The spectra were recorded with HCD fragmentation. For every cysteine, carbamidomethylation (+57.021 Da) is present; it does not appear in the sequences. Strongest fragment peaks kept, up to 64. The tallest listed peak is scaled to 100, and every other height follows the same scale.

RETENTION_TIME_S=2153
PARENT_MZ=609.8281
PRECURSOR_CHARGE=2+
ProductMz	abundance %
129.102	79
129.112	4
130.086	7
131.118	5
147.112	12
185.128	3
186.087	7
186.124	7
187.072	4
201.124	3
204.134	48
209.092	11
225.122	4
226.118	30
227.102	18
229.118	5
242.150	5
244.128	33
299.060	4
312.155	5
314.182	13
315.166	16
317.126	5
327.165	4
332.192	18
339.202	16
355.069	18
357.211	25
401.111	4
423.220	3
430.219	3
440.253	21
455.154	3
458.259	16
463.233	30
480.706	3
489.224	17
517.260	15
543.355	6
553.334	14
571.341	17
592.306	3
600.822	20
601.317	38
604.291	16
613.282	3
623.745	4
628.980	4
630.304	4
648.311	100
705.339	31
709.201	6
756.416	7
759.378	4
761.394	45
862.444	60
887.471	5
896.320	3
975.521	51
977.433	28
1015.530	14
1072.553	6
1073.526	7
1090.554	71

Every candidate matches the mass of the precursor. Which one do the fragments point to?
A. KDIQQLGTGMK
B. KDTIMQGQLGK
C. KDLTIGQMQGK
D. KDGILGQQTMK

KDLTIGQMQGK, candidate C. In terms of matched b and y ions, the counts are 7 for A, 9 for B, 17 for C and 5 for D.

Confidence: high
Peaks accounted for:
129.102: y1-18
130.086: y1-17
147.112: y1
186.087: int GQ
186.124: y2-18
201.124: int DL-28
204.134: y2
226.118: b2-18
227.102: b2-17
229.118: int DL
244.128: b2
314.182: y3-18
315.166: y3-17
317.126: int GQM
332.192: y3
339.202: b3-18
357.211: b3
440.253: b4-18
458.259: b4
463.233: y4
553.334: b5-18
571.341: b5
600.822: parent-18^2
601.317: parent-17^2
648.311: y6
756.416: b7
761.394: y7
862.444: y8
887.471: b8
975.521: y9
1015.530: b9
1072.553: b10
1073.526: y10-17
1090.554: y10